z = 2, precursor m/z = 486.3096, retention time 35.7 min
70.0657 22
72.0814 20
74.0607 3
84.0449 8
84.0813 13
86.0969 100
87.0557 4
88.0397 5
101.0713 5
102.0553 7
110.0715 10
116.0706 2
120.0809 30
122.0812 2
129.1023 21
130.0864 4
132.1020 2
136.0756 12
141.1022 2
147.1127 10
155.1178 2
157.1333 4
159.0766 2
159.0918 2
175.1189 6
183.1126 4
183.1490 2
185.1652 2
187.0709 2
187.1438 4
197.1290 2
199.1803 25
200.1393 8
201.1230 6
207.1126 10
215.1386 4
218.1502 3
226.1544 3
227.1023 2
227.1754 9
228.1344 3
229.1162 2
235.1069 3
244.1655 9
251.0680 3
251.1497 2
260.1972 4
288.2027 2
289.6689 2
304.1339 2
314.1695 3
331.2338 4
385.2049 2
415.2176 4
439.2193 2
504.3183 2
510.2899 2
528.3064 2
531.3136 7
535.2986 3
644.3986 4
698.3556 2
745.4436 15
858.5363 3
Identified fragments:
147.1127 → y1
218.1502 → y2
331.2338 → y3
531.3136 → y5
644.3986 → y6
745.4436 → y7
858.5363 → y8
227.1754 → b2
129.1023 → y1-H2O
130.0864 → y1-NH3
200.1393 → y2-H2O
201.1230 → y2-NH3
199.1803 → a2
187.1438 → internal-LT-CO
197.1290 → internal-LT-H2O
215.1386 → internal-LT
314.1695 → internal-IAE
385.2049 → internal-AELA
415.2176 → internal-TIAE
74.0607 → imm(T)
84.0449 → imm(E-H2O)
84.0813 → imm(K-NH3)
86.0969 → imm(L/I)
102.0553 → imm(E)
Proposed peptide: LLTIAELAK
Est. probability: 98%
Elemental formula: C45H82N10O13 | Intensity explained: 57% | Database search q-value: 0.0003

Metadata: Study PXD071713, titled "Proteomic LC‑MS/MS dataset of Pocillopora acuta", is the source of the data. The biological material was derived from Pocillopora acuta. For digestion, trypsin was used. The instrument in this experiment was Q Exactive HF; ions were fragmented by HCD.